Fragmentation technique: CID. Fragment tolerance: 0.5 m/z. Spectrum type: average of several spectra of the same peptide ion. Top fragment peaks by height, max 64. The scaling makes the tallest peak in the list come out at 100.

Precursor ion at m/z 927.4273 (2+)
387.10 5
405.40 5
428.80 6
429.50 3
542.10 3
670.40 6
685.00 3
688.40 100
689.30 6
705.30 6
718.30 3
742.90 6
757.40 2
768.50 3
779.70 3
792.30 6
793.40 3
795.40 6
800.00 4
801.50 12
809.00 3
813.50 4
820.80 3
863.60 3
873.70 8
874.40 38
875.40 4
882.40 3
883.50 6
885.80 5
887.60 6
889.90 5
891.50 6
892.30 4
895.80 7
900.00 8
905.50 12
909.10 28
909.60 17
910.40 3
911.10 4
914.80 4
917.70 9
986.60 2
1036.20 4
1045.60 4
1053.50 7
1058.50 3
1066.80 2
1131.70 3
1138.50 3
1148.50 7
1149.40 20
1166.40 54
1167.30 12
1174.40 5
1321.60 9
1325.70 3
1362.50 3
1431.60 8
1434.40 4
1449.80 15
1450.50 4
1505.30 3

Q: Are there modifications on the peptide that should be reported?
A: Yes, record oxidation on M6.

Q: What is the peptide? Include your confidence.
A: AYNALM[+15.9949]EDEIPSVEEK [very strong, 99%]

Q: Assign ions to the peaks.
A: 670.40: y6-H2O, 688.40: y6, 689.30: y6 iso1, 792.30: b7-NH3, 793.40: b7-NH3 iso1, 801.50: y7, 1045.60: y9, 1053.50: b9, 1148.50: b10-H2O, 1149.40: b10-NH3, 1166.40: b10, 1167.30: b10 iso1, 1321.60: y11, 1431.60: b13-H2O, 1449.80: b13

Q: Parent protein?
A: ATP-dependent (S)-NAD(P)H-hydrate dehydratase (SPCC61.03, O94347), residues 309 to 324.

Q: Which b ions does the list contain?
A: b9, b10 and b13.

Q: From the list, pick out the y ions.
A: y6, y7, y9 and y11.